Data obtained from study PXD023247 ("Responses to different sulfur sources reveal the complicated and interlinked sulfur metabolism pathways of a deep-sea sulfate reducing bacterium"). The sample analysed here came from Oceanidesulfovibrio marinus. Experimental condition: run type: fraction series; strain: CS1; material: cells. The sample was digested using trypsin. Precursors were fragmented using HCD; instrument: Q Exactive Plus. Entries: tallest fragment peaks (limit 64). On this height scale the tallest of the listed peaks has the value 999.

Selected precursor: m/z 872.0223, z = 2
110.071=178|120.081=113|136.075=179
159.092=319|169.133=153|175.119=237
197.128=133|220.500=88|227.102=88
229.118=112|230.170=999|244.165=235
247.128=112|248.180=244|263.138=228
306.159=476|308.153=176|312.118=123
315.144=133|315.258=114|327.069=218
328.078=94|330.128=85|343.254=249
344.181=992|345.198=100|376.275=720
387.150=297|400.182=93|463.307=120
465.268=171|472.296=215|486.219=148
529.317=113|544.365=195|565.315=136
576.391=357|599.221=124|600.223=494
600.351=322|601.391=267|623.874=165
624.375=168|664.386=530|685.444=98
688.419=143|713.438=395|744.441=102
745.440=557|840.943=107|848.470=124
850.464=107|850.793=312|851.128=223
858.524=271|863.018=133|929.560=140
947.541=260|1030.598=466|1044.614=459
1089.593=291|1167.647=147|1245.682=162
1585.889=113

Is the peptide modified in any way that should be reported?
Yes, this peptide carries a TMT 6/10/11-plex tag on the N-terminus and a TMT 6/10/11-plex tag on K11.

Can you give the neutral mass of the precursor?
1742.030 Da, from (m/z − 1.00728) × 2.

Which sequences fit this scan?
[+229.1629]-IEQLPELDLSK[+229.1629]
Certainty: secure

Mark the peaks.
tag ion at 230.170, a1 at 315.258, b1 at 343.254, y1 at 376.275, y2 at 463.307, b2 at 472.296, y3 at 576.391, b3 at 600.351, a4 at 685.444, b4 at 713.438, parent-H2O++ at 863.018, y7 at 1030.598, b8 at 1167.647

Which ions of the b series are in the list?
b1, b2, b3, b4 and b8.

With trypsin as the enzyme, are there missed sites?
There are none.

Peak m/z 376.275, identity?
The m/z 376.275 peak is y1, meaning the last residue (K), charge 1+.

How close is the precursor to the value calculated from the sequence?
With a calculated m/z of 872.0188, the error comes to +4.0 ppm.